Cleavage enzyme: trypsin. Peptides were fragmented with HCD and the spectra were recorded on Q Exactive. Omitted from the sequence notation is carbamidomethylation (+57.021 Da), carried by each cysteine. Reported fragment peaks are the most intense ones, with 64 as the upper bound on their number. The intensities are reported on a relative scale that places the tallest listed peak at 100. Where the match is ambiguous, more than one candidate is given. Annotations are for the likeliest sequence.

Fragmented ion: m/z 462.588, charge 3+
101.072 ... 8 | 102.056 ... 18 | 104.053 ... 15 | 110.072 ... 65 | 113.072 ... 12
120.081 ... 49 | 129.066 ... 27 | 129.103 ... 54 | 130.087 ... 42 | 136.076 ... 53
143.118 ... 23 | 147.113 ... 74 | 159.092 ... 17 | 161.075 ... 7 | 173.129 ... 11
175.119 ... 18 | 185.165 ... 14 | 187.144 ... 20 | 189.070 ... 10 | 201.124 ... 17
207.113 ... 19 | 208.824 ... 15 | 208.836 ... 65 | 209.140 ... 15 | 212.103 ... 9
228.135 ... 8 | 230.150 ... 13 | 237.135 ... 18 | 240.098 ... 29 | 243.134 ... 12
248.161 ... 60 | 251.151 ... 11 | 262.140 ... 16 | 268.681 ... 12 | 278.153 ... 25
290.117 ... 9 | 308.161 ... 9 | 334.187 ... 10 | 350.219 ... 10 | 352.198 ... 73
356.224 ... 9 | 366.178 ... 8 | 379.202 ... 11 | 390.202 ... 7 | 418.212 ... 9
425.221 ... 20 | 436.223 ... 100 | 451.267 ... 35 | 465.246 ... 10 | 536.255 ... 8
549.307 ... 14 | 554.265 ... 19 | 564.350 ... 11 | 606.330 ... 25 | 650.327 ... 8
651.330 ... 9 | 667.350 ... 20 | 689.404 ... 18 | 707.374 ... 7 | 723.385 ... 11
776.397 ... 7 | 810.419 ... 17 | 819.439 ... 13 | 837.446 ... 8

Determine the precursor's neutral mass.
That works out to 1384.742 Da: (m/z − 1.00728) × 3.

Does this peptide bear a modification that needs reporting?
No, none to report.

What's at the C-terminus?
Lysine (K)

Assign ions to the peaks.
104.053 is Imm-M, 110.072 is Imm-H, 129.103 is y1-H2O, 130.087 is y1-NH3, 147.113 is y1, 161.075 is internal-GM-CO, 187.144 is a2, 189.070 is internal-GM, 209.140 is internal-HV-CO, 228.135 is internal-GIG, 230.150 is y2-H2O, 237.135 is internal-HV, 248.161 is y2, 251.151 is internal-LH, 290.117 is internal-GMT, 334.187 is b3-H2O, 350.219 is internal-LHV, 352.198 is b3, 379.202 is y3, 418.212 is y4-H2O, 436.223 is y4, 451.267 is b4, 465.246 is internal-HVID, 549.307 is y5, 564.350 is b5, 606.330 is y6, 707.374 is y7, 819.439 is b8-H2O, 837.446 is b8

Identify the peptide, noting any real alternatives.
TLHVIDTGIGMTK
Confidence: 99%
Not ruled out: nothing close